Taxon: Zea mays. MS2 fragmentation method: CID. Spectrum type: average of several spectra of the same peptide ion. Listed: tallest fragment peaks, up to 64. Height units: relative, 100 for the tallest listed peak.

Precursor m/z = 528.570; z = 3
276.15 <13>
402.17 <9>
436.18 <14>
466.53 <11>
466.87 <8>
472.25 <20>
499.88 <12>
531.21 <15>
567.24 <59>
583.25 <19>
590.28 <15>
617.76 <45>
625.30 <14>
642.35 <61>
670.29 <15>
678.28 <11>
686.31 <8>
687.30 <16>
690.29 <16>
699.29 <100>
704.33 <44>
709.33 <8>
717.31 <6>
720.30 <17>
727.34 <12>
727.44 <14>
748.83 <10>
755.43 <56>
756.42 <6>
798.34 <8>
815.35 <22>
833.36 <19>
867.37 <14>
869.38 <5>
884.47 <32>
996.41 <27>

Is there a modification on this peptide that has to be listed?
Yes. Reportable: carbamidomethylation on C10.

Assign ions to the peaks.
276.15 y2; 402.17 internal YTH; 436.18 y3; 466.53 y10(3+); 466.87 y10(3+) 13C; 531.21 internal YTHE; 567.24 y8(2+); 583.25 y4; 617.76 y9(2+); 690.29 y10-H2O(2+); 699.29 y10(2+); 717.31 b6; 720.30 y5; 748.83 y11(2+); 867.37 y6; 996.41 y7

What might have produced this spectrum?
SVYTHEFHFC[+57.0215]EK
Assignment confidence: 99%